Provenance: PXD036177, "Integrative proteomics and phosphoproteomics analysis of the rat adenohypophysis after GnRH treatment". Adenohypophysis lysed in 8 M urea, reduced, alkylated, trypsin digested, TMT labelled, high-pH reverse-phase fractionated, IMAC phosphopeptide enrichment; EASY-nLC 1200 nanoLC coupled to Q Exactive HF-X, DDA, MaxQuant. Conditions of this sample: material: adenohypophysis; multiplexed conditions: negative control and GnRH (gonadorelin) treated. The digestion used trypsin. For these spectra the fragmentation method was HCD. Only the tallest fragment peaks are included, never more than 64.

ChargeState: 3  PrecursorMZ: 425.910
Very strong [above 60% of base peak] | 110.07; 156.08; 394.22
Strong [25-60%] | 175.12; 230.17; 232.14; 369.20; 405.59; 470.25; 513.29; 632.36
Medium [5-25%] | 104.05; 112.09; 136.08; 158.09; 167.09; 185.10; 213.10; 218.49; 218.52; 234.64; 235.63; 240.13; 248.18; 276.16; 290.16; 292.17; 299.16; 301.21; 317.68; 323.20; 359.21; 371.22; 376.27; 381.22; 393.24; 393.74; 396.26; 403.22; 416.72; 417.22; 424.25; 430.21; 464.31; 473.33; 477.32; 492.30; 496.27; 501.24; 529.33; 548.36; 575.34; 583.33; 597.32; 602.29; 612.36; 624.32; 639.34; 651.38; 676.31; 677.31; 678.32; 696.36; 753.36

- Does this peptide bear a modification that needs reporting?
  Yes. What should be reported: a TMT 6/10/11-plex tag on the N-terminus and a TMT 6/10/11-plex tag on K7.

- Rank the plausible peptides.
  (tmt)-EHTMATK(tmt)
Estimated probability: 0.98

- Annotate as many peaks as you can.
  110.07 is Imm-H | 230.17 is intact tag | 548.36 is y3 | 376.27 is y1 | 477.32 is y2 | 496.27 is b2 | 299.16 is b3++ | 290.16 is b3-H2O++ | 104.05 is Imm-M | 359.21 is b1 | 597.32 is b3

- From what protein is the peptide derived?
  Brefeldin A-inhibited guanine nucleotide-exchange protein 2 (Arfgef2, Q7TSU1), residues 841 to 847.

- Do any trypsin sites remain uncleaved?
  The peptide contains none.

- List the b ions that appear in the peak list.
  b1, b2 and b3.